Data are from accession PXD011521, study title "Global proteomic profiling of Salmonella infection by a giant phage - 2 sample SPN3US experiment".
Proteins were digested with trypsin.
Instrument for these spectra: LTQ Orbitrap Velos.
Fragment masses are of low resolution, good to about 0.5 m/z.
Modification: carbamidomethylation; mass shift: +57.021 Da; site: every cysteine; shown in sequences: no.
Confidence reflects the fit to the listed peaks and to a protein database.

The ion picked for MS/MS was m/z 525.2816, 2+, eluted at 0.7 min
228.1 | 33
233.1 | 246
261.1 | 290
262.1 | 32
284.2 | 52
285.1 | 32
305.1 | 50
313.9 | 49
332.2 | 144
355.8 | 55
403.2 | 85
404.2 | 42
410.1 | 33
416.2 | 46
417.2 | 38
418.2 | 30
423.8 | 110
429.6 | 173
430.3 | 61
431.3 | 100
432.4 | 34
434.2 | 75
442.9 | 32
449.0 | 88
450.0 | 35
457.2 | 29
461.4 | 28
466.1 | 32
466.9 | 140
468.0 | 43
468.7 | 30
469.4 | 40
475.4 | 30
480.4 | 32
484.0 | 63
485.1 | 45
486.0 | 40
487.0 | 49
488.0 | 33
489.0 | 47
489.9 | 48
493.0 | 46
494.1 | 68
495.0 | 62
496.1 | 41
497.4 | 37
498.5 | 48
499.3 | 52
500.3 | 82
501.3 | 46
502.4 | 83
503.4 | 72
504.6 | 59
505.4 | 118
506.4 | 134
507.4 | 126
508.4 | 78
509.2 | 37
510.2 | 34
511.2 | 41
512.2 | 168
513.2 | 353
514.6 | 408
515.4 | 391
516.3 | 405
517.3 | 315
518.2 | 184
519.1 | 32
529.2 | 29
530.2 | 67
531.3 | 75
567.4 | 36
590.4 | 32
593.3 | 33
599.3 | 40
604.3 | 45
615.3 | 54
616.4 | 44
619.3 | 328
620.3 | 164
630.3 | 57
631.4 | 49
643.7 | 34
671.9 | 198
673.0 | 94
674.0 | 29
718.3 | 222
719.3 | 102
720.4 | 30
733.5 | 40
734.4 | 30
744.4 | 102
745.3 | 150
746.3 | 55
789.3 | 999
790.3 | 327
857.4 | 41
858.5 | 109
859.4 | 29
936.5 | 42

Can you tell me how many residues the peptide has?
Number of residues: 10.

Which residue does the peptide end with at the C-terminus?
K = lysine.

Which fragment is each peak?
789.3 = y8 | 516.3 = parent-H2O^2+ | 619.3 = y6 | 790.3 = y8 M+1 | 261.1 = b2 | 233.1 = a2 | 718.3 = y7 | 620.3 = y6 M+1 | 745.3 = b7 | 332.2 = b3 | 719.3 = y7 M+1 | 431.3 = b4 | 403.2 = a4 | 434.2 = y4 | 746.3 = b7 M+1 | 305.1 = y3 | 936.5 = y9 | 599.3 = b6-NH3 | 432.4 = b4 M+1

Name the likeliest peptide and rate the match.
LFAVNAETGK (confident)

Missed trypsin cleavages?
None.

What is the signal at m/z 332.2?
You are looking at b3 at m/z 332.2, which corresponds to the first 3 residues (LFA), charge 1+.